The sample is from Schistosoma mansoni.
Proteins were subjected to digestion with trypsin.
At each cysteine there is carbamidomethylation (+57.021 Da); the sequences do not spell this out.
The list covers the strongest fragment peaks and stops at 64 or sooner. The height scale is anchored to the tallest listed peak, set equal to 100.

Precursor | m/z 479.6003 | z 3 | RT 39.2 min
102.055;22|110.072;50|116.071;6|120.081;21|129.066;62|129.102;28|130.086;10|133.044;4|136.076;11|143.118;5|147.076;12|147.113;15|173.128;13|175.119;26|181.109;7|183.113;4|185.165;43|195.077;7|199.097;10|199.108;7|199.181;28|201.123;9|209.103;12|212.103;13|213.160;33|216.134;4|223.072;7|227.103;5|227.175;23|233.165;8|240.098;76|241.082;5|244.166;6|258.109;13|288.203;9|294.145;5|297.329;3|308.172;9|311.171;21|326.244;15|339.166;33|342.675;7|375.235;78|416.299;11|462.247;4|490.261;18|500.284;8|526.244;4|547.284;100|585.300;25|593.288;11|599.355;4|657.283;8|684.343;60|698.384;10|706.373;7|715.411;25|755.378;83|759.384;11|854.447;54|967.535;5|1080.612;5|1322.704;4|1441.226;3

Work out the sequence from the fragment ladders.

The precursor's neutral mass is 1435.779 Da, given m/z 479.6003 and charge 3+.

Reading the y ions from the C-terminus, with water plus a proton (19.018) as the start:
y1 175.119: +156.101 = R
y2 288.203: +113.084 = L/I
y3 375.235: +87.032 = S
y4 490.261: +115.026 = a gap consistent with D
y5 547.284: +57.023 = G
y6 684.343: +137.059 = H
y7 755.378: +71.035 = A
y8 854.447: +99.069 = V
y9 967.535: +113.088 = L/I
y10 1080.612: +113.077 = L/I
Remainder from the last y ion to MH+: 356.17 = an unassigned stretch

These singly charged ions give only part of the sequence: (356.17 Da)LLVAHG(115.026 Da)SLR. L stands for leucine or isoleucine, which have the same mass.

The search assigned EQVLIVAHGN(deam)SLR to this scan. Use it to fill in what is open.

356.17 = EQV (calculated 356.170)
115.026 = N(deam) (calculated 115.027)
The peptide's calculated mass is 1435.778 Da.

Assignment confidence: high, 99%
Annotation:
102.06,a1
110.07,H immonium
173.13,SL-CO internal
175.12,y1
181.11,AH-CO internal
183.11,SL-H2O internal
185.17,VL-CO internal
199.18,LI-CO internal
201.12,SL internal
209.10,AH internal
213.16,VL internal
227.18,LI internal
240.10,b2-H2O
241.08,b2-NH3
258.11,b2
288.20,y2
308.17,VAH internal
326.24,VLI internal
339.17,b3-H2O
342.68,y6++
375.24,y3
490.26,y4
547.28,y5
684.34,y6
755.38,y7
854.45,y8
967.54,y9
1080.61,y10